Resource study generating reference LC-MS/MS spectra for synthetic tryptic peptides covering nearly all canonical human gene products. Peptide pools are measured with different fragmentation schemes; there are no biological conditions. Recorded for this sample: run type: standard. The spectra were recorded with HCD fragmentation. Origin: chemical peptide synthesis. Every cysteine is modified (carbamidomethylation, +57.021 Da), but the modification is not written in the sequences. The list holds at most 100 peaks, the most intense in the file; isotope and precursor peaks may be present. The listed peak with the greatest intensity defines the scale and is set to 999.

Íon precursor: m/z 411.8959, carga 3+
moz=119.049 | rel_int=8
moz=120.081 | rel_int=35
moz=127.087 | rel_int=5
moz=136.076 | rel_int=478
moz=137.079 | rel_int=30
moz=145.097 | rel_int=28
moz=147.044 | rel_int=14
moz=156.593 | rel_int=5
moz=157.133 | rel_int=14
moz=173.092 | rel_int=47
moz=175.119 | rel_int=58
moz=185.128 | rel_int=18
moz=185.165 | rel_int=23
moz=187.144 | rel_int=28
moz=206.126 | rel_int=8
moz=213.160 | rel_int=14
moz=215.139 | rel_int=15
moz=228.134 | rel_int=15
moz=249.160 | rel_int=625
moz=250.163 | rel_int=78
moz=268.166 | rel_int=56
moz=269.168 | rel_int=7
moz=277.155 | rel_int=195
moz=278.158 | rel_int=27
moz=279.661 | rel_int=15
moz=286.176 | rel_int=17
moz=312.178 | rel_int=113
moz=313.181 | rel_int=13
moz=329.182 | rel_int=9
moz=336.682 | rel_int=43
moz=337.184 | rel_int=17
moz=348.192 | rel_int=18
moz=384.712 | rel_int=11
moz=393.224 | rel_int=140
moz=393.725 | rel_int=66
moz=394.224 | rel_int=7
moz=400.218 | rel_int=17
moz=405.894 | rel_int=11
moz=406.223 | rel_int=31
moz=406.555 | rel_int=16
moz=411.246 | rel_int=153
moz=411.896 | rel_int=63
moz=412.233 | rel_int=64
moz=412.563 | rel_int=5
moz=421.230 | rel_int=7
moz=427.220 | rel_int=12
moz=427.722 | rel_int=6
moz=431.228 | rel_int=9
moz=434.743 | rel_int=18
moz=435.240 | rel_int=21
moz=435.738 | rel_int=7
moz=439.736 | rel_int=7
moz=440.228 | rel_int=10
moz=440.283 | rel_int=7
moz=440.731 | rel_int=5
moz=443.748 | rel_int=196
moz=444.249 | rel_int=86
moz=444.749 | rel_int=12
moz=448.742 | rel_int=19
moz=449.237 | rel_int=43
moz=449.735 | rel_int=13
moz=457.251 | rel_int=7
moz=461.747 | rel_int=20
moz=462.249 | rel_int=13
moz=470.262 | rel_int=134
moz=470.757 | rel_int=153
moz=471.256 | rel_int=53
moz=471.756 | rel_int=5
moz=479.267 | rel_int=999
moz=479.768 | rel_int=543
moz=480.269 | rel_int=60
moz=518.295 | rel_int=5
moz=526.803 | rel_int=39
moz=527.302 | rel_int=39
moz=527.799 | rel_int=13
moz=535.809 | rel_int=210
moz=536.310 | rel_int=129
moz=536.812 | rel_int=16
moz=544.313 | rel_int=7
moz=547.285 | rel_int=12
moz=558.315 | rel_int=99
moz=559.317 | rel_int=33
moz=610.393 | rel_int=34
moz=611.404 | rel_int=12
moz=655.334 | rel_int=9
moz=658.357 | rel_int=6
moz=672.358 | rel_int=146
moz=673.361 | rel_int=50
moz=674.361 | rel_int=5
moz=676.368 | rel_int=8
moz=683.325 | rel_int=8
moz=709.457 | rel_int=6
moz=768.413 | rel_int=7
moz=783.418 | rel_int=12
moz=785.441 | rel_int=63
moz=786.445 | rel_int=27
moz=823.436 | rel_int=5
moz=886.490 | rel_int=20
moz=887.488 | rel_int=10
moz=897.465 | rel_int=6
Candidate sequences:
#1 YLATLNFVHR, 0.99
Elemental formula: C58H88N16O14
Monoisotopic mass: 1232.6666 Da
Precursor mass error: -0.6 ppm
Matched intensity: 93%
Stretches of unproven order: none
Annotation: 120.081 imm F, 136.076 imm Y, 137.079 imm Y isotope, 145.097 int(AT-CO), 156.593 y2++, 157.133 int(LA-CO), 173.092 int(AT), 175.119 y1, 185.128 int(LA), 187.144 int(TL-CO), 206.126 y3++, 215.139 int(TL), 228.134 int(LN), 249.160 a2, 250.163 a2 isotope, 268.166 int(LAT-H2O), 269.168 int(LAT-H2O) isotope, 277.155 b2, 278.158 b2 isotope, 279.661 y4++, 286.176 int(LAT), 312.178 y2, 313.181 y2 isotope, 329.182 int(TLN), 336.682 y5++, 337.184 y5++ isotope, 348.192 b3, 384.712 y6-NH3++, 393.224 y6++, 393.725 y6++ isotope, 394.224 y6++ 2nd isotope, 400.218 int(ATLN), 405.894 precursor-H2O+++, 406.223 precursor-NH3+++, 406.555 precursor-NH3+++ isotope, 411.896 precursor+++, 412.233 precursor+++ isotope, 431.228 b4-H2O, 434.743 y7-H2O++, 435.240 y7-NH3++, 435.738 y7-NH3++ isotope, 443.748 y7++, 444.249 y7++ isotope, 444.749 y7++ 2nd isotope, 449.237 b4, 470.262 y8-H2O++, 470.757 y8-NH3++, 471.256 y8-NH3++ isotope, 471.756 y8-NH3++ 2nd isotope, 479.267 y8++, 479.768 y8++ isotope, 480.269 y8++ 2nd isotope, 526.803 y9-H2O++, 527.302 y9-H2O++ isotope, 527.799 y9-H2O++ 2nd isotope, 535.809 y9++, 536.310 y9++ isotope, 536.812 y9++ 2nd isotope, 544.313 b5-H2O, 558.315 y4, 559.317 y4 isotope, 655.334 y5-NH3, 658.357 b6-H2O, 672.358 y5, 673.361 y5 isotope, 674.361 y5 2nd isotope, 676.368 b6, 768.413 y6-NH3, 785.441 y6, 786.445 y6 isotope, 823.436 b7, 886.490 y7, 887.488 y7 isotope